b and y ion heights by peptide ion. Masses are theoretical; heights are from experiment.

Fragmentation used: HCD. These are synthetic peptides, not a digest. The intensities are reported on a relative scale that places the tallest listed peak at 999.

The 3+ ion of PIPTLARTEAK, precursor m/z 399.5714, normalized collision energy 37
147.113  280 <y1>
211.144  190 <b2>
218.150  290 <y2>
347.193  20 <y3>
394.735  40 <y7²⁺>
445.259  110 <y8²⁺>
448.240  70 <y4>
493.785  170 <y9²⁺>
604.341  70 <y5>
675.378  360 <y6>
788.462  689 <y7>
889.510  999 <y8>
986.563  20 <y9>

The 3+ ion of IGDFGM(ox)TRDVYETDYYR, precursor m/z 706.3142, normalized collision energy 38
171.113  180 <b2>
175.119  529 <y1>
286.140  250 <b3>
338.182  80 <y2>
501.246  999 <y3>
505.217  10 <y7²⁺>
616.273  130 <y4>
690.315  180 <y10²⁺>
717.320  300 <y5>
740.839  130 <y11²⁺>
814.357  20 <y12²⁺>
842.867  30 <y13²⁺>
846.363  190 <y6>
916.401  40 <y14²⁺>
1002.426  70 <y16²⁺>
1009.441  250 <b9>
1108.509  140 <b10>
1223.521  190 <y9>

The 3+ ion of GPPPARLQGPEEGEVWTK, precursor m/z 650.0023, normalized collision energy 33
147.113  80 <y1>
155.081  290 <b2>
248.160  120 <y2>
252.134  40 <b3>
434.240  160 <y3>
533.308  60 <y4>
537.759  20 <y9²⁺>
615.317  20 <b12²⁺>
662.351  10 <y5>
719.372  50 <y6>
764.891  20 <y13²⁺>
800.410  30 <y14²⁺>
817.468  20 <b8>
848.415  40 <y7>
848.936  410 <y15²⁺>
874.489  10 <b9>
897.463  999 <y16²⁺>
1074.510  20 <y9>
1131.532  30 <y10>

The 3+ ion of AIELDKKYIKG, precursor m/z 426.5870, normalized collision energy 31
185.128  310 <b2>
204.134  490 <y2>
304.692  10 <y5²⁺>
314.171  50 <b3>
317.218  90 <y3>
368.739  310 <y6²⁺>
426.253  130 <y7²⁺>
427.255  50 <b4>
480.282  110 <y4>
482.795  360 <y8²⁺>
547.316  999 <y9²⁺>
603.858  210 <y10²⁺>
608.377  130 <y5>
736.472  80 <y6>
851.499  150 <y7>
964.583  40 <y8>

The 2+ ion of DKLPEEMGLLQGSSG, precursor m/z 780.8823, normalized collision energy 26
163.071  500 <y2>
244.129  500 <b2>
307.125  250 <y4>
357.213  999 <b3>
435.183  749 <y5>
548.267  375 <y6>
583.309  250 <b5>
627.824  375 <b11²⁺>
656.334  375 <b12²⁺>
712.351  375 <b6>
718.373  375 <y8>
743.366  624 <b14²⁺>
843.392  500 <b7>
1013.497  624 <b9>
1126.581  874 <b10>
1204.551  749 <y12>
1254.640  250 <b11>

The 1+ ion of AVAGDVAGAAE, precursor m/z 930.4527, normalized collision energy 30
171.113  240 <b2>
219.098  150 <y2>
242.150  170 <b3>
299.171  180 <b4>
347.156  100 <y4>
414.198  999 <b5>
418.193  100 <y5>
513.267  390 <b6>
584.304  190 <b7>
641.325  320 <b8>
712.362  200 <b9>
783.400  90 <b10>

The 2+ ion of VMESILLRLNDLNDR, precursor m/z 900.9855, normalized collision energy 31
175.119  652 <y1>
231.116  116 <b2>
290.146  29 <y2>
447.191  58 <b4>
517.273  999 <y4>
560.275  29 <b5>
564.810  29 <y9²⁺>
632.300  29 <y5>
721.410  478 <y12²⁺>
746.343  29 <y6>
859.427  145 <y7>
942.544  43 <b8>
1284.698  709 <b11>
1511.825  43 <b13>
1626.852  217 <b14>

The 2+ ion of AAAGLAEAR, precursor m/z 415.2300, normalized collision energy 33
143.081  779 <b2>
175.119  130 <y1>
214.119  80 <b3>
246.156  440 <y2>
271.140  100 <b4>
280.164  60 <y5²⁺>
308.674  10 <y6²⁺>
375.199  190 <y3>
384.224  20 <b5>
446.236  839 <y4>
559.320  240 <y5>
616.341  969 <y6>
687.378  999 <y7>
758.416  110 <y8>

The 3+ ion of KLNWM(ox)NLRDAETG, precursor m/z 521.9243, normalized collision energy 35
177.087  999 <y2>
242.186  153 <b2>
345.176  24 <b5²⁺>
356.229  117 <b3>
381.193  82 <y7²⁺>
536.790  82 <b8²⁺>
542.309  106 <b4>
594.303  388 <b9²⁺>
629.822  423 <b10²⁺>
694.343  858 <b11²⁺>
744.867  35 <b12²⁺>
803.387  47 <b6>

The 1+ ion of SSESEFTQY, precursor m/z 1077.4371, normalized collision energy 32
175.071  456 <b2>
182.081  105 <y1>
304.114  999 <b3>
310.140  806 <y2>
391.146  666 <b4>
411.187  438 <y3>
520.189  824 <b5>
667.257  403 <b6>
768.305  210 <b7>

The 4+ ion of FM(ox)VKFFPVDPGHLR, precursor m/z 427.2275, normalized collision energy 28
175.119  50 <y1>
213.135  90 <y3²⁺>
241.645  30 <y4²⁺>
288.203  70 <y2>
290.172  999 <y5²⁺>
295.111  130 <b2>
297.500  170 <y8³⁺>
335.175  30 <b5²⁺>
347.685  70 <y6²⁺>
394.180  50 <b3>
397.219  30 <y7²⁺>
408.709  20 <b6²⁺>
425.262  100 <y3>
445.746  380 <y8²⁺>
457.236  30 <b7²⁺>
482.283  230 <y4>
506.770  10 <b8²⁺>
519.280  40 <y9²⁺>
520.278  20 <y13³⁺>
522.274  40 <b4>
564.283  40 <b9²⁺>
579.336  579 <y5>
669.343  150 <b5>
694.363  190 <y6>
766.392  20 <b13²⁺>
793.432  50 <y7>
816.411  70 <b6>
890.484  20 <y8>

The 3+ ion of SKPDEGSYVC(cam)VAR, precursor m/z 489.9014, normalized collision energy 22
175.119  20 <y1>
216.134  100 <b2>
246.156  90 <y2>
253.131  170 <y4²⁺>
302.665  190 <y5²⁺>
345.224  200 <y3>
351.159  30 <b7²⁺>
384.197  80 <y6²⁺>
427.713  10 <y7²⁺>
432.690  70 <b8²⁺>
482.225  60 <b9²⁺>
505.255  999 <y4>
557.257  10 <b5>
562.240  20 <b10²⁺>
604.324  320 <y5>
614.278  30 <b6>
626.785  130 <y11²⁺>
701.310  140 <b7>
767.387  70 <y6>
864.373  320 <b8>
963.442  70 <b9>